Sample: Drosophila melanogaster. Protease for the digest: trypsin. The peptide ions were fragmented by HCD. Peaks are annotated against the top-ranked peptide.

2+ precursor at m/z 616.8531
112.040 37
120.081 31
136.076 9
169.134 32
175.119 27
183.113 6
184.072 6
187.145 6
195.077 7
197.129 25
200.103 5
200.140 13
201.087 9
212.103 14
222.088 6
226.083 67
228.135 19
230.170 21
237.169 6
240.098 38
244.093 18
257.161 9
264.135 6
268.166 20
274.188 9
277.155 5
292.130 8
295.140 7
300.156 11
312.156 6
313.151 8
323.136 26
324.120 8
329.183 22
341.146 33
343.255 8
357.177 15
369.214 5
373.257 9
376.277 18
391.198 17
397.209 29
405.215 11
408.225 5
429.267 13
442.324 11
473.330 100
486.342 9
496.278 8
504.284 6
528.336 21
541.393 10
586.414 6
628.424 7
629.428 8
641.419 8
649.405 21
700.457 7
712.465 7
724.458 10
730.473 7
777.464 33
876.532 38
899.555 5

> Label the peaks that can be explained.
175.12: y1 | 274.19: y2 | 373.26: y3 | 486.34: y4 | 649.41: y5 | 777.46: y6 | 876.53: y7 | 244.09: b2 | 357.18: b3 | 257.16: y2-NH3 | 226.08: b2-H2O | 329.18: a3 | 391.20: int VQY | 405.22: int QYI | 504.28: int IVQY | 136.08: imm Y

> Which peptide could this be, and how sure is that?
[+42.0106]-SNIVQYIVVR
Est. probability: 0.99

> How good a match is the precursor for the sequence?
Theoretical m/z = 616.8535, thus error = -0.7 ppm.

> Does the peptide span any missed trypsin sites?
Missed sites: 0.

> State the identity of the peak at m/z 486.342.
The signal at m/z 486.342 is annotated y4: the last 4 residues (IVVR), charge 1+.